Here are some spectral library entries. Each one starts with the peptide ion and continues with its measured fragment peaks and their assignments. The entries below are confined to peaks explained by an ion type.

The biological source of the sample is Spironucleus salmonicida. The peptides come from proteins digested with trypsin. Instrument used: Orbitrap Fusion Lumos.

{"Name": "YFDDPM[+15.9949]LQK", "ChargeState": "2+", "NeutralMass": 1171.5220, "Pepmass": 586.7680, "ms2": [[120.081,7,"Imm-F"],[136.076,77,"Imm-Y"],[283.144,71,"a2"],[568.344,54,"y5-CH4SO"],[632.343,100,"y5"],[747.368,15,"y6"],[798.398,54,"y7-CH4SO"],[862.397,49,"y7"],[945.469,24,"y8-CH4SO"],[1009.468,20,"y8"]]}
Probability correct: 99%

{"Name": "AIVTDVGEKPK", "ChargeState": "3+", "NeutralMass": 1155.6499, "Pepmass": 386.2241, "ms2": [[129.102,42,"y1-H2O"],[147.113,5,"y1"],[157.134,94,"a2"],[173.128,25,"int. VT-CO"],[183.112,5,"int. VT-H2O"],[185.128,21,"b2"],[201.123,9,"int. VT"],[217.082,9,"int. TD"],[226.154,7,"y2-H2O"],[244.165,27,"y2"],[298.139,7,"int. VTD-H2O"],[316.150,23,"int. VTD"],[329.200,6,"y6(2+)"],[372.260,23,"y3"],[437.237,20,"y8(2+)"],[486.772,8,"y9(2+)"],[558.325,95,"y5"],[657.392,56,"y6"],[772.421,100,"y7"],[873.466,59,"y8"]]}
Probability correct: 99%